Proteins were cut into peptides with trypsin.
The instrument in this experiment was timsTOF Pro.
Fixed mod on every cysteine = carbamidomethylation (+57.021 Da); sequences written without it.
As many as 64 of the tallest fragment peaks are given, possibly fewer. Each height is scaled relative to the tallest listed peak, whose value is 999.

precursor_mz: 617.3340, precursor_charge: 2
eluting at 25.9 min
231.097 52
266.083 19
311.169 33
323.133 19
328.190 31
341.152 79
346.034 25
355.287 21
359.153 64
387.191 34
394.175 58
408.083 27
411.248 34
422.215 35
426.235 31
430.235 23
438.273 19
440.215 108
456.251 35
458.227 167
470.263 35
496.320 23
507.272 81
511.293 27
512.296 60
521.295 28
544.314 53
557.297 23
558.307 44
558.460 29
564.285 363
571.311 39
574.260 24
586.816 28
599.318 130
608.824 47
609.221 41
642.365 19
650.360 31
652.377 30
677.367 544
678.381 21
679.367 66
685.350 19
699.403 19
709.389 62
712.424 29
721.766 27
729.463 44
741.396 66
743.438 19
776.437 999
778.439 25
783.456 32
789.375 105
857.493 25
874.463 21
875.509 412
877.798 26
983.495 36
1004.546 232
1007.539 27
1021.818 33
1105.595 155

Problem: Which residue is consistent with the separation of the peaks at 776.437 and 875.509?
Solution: They sit 99.072 apart, and that matches valine (V) (residue mass 99.068).

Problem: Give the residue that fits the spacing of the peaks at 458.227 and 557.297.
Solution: Delta = 99.070; match: valine (V) (residue mass 99.068).

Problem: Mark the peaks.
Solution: int TE 231.097, int EVV 328.190, b4-H2O+ 341.152, b4+ 359.153, y3+ 394.175, b5-H2O+ 440.215, b5+ 458.227, b6+ 557.297, y5+ 564.285, precursor-NH3++ 608.824, b7-H2O+ 652.377, y6+ 677.367, b8-H2O+ 709.389, y7+ 776.437, y8-H2O+ 857.493, y8+ 875.509, y9+ 1004.546, y10+ 1105.595

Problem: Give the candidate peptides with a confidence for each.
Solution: GATEVVLGLCSK (prob. 99%)

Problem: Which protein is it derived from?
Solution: Calcium-transporting ATPase (AM587_10007130, A0A0W8DZR8), residues 545 to 556 (not unique: other genes encoding it, 2).

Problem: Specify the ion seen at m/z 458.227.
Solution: The ion at m/z 458.227 is b5+, corresponding to the first 5 residues (GATEV), charge 1+.

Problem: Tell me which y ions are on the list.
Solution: y3, y5, y6, y7, y8, y9 and y10.